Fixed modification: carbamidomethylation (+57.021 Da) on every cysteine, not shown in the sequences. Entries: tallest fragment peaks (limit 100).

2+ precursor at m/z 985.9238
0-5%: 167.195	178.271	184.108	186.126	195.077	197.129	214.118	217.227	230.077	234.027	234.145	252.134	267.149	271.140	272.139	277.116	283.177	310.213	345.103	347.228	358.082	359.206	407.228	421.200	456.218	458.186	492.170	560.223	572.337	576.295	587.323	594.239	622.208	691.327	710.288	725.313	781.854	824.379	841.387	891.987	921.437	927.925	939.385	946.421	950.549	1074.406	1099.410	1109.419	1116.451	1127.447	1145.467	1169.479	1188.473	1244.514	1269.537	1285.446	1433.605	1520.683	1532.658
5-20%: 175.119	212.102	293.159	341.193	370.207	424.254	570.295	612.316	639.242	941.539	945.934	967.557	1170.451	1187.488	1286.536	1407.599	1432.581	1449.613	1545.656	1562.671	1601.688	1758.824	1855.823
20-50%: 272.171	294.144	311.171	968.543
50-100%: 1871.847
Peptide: NPVIYVACDNDRDS[+79.9663]PR
Reliability: 0.98
Next best: none found
Elemental formula: C78H124N25O31PS
Precursor mass error: -1.2 ppm
Intensity explained: 45%
Backbone bonds with an ion: 10 of 15
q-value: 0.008
Precursor neutral mass: 1969.833 Da
Peak annotations: 175.119: y1 | 272.171: y2 | 710.288: y5 | 939.385: y7 | 1285.446: y10 | 212.102: b2 | 311.171: b3 | 424.254: b4 | 587.323: b5 | 1532.658: b13 | 341.193: y3-H3PO4 | 456.218: y4-H3PO4 | 612.316: y5-H3PO4 | 841.387: y7-H3PO4 | 1116.451: y9-H3PO4 | 1187.488: y10-H3PO4 | 594.239: y10-H3PO4++ | 1286.536: y11-H3PO4 | 1449.613: y12-H3PO4 | 725.313: y12-H3PO4++ | 1562.671: y13-H3PO4 | 781.854: y13-H3PO4++ | 1758.824: y15-H3PO4 | 195.077: b2-NH3 | 293.159: b3-H2O | 294.144: b3-NH3 | 407.228: b4-NH3 | 570.295: b5-NH3 | 1244.514: b11-NH3 | 1601.688: b14-H3PO4 | 184.108: a2 | 283.177: a3 | 197.129: int. PV | 230.077: int. DN | 310.213: int. PVI | 345.103: int. DND

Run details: Conditions of this sample: organism: Cuerna striata; material: spermatostyles (pooled from several males); extract: SDS-PAGE gel slice, in-gel tryptic digest; fraction: gel slice 4. Enzyme used for proteolysis: trypsin. Spectrometer: Orbitrap Fusion Lumos.